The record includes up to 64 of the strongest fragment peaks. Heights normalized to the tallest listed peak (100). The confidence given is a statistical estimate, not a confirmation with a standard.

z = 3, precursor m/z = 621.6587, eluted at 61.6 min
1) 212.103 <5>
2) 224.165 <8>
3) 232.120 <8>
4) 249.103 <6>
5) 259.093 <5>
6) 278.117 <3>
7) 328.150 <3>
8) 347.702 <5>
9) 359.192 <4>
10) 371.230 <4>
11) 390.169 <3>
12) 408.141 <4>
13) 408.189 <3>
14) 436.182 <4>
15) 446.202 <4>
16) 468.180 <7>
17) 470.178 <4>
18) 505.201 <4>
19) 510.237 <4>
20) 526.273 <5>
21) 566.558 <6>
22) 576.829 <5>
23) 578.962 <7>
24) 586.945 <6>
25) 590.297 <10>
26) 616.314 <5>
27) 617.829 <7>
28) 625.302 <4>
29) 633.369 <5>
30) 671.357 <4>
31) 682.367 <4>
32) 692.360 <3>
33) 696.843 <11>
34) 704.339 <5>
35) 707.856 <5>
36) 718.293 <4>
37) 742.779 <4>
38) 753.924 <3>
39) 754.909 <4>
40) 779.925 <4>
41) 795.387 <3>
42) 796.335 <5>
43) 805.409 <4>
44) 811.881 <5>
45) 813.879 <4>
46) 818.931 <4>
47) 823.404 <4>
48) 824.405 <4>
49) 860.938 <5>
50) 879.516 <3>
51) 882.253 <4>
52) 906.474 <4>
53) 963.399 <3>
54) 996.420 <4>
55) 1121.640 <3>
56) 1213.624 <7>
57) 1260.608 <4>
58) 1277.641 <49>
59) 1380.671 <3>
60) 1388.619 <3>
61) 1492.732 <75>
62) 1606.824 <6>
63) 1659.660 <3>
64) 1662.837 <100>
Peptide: SLGITNPEEIDRYSLR, 0.90
Mods: none
Formula: C80H131N23O28
Mass error: +0.5 ppm
Cleavages seen: 5 of 15
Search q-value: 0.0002
Measured neutral mass: 1861.954 Da
Order taken from the database: S1-L2, G3-I4, T5-N6, P7-E8, E9-D11, R12-R16
Fragment ions:
347.702 y5^2+
526.273 y8^2+
1277.641 y10
1492.732 y12
1662.837 y14
371.230 b4
1260.608 y10-NH3
823.404 y14-NH3^2+
795.387 b8-NH3
212.103 internal NP
259.093 internal EE

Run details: Derived from Escherichia coli. Tryptic digest of Escherichia coli proteins was fractionated by strong cation exchange (SCX) StageTips and measured on a trapped ion mobility instrument. The data serve to test a model that predicts peptide collision cross section (CCS) values. Sample details: run type: fraction series; extract: tryptic digest, SCX StageTip fractionation; fraction: SCX fraction 2. The digest was prepared with trypsin. Instrument | timsTOF Pro.